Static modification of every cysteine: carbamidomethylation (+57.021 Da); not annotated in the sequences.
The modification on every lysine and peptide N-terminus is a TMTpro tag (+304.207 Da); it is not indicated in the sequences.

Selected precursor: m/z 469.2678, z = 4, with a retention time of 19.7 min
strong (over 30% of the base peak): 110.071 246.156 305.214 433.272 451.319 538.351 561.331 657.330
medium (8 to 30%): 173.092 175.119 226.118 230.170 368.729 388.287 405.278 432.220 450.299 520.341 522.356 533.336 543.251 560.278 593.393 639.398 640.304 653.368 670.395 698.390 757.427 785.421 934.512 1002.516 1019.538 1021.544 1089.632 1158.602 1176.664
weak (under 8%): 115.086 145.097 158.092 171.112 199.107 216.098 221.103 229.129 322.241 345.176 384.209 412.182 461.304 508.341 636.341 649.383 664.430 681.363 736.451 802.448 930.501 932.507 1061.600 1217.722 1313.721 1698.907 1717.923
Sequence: QQHSKPQGEAR
Confidence in the match: firm, 99%
Also possible: none
PTMs: only the fixed ones | Molecular formula: C67[13C]14H134N22[15N]4O24 | Calculated monoisotopic mass: 1873.0415 Da | Matched intensity: 61% | Taxon: Mus musculus | Observed mass: 1873.042 Da | Order not shown by the fragments: G8-E9
Peak assignments: y6 (657.330) | b2 (561.331) | b1 (433.272) | immonium H (110.071) | tag ion (305.214) | y2 (246.156) | a3 (670.395) | y8 (1176.664) | y1 (175.119) | b3 (698.390) | b4 (785.421) | y5 (560.278) | y4 (432.220) | y7 (1089.632) | a2 (533.336) | internal SK (520.341) | y6-NH3 (640.304) | internal PQ (226.118) | a1 (405.278) | y5-NH3 (543.251) | a4 (757.427) | b6-NH3(2+) (649.383) | internal PQGE (412.182) | y9 (1313.721) | y1-NH3 (158.092) | b4-H2O(2+) (384.209) | y2-NH3 (229.129) | b3-NH3 (681.363) | b5 (1217.722)

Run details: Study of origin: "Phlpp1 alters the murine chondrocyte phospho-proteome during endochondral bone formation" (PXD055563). The sample comes from Mus musculus. Sample conditions: material: chondrocytes; extract: total protein (unenriched); fraction: 03. Digestion of the proteins employed trypsin. Mass spectrometer: Orbitrap Fusion Lumos.